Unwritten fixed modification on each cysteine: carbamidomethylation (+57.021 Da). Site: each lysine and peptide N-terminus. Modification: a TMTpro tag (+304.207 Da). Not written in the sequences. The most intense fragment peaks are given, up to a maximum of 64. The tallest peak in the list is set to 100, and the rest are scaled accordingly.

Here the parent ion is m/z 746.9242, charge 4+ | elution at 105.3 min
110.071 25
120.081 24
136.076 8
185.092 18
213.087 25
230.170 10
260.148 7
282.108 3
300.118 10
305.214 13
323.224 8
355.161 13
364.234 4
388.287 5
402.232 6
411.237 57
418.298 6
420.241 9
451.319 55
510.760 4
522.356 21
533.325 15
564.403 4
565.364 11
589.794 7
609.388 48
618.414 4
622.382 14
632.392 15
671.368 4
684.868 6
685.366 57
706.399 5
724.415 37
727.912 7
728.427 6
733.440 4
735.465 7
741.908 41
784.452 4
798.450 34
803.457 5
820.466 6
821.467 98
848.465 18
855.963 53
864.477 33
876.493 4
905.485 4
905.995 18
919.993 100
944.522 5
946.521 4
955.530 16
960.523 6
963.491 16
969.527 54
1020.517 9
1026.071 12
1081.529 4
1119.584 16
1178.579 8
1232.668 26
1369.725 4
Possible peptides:
1) DIVTN(+0.98)N(+0.98)GVIHLIDQVLIPDSAK (prob. 0.99)
Modified residues: deamidation on N5 and deamidation on N6
Molecular formula: C121[13C]14H224N28[15N]4O42
Share of listed intensity explained: 78%
Cleavages seen: 21 of 21
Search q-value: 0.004
Protein: Periostin (POSTN, Q15063)
Residues whose order the peaks leave open: none
Fragment ions: b_14^2 919.993 | y_5 821.467 | b_10^2 685.366 | y_5^2 411.237 | y_1 451.319 | b_15^2 969.527 | b_13^2 855.963 | y_3 609.388 | b_11^2 741.908 | y_4 724.415 | b_12^2 798.450 | b_9 1232.668 | immonium H 110.071 | PD internal 213.087 | y_2 522.356 | PD-CO internal 185.092 | b_5 848.465 | b_8 1119.584 | b_6 963.491 | b_2 533.325 | b_3 632.392 | whole tag 305.214 | b_16^2 1026.071 | PDS internal 300.118 | b_1 420.241 | b_7 1020.517 | y_5-H2O^2 402.232 | a_5 820.466 | b_15-H2O^2 960.523 | y_4-H2O 706.399 | y_5-H2O 803.457 | b_4 733.440 | b_10 1369.725 | IHL internal 364.234 | PDS-H2O internal 282.108

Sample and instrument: In terms of species, the sample is from Homo sapiens. Digestion: trypsin. Note that the data were acquired on Orbitrap Exploris 480 with HCD fragmentation.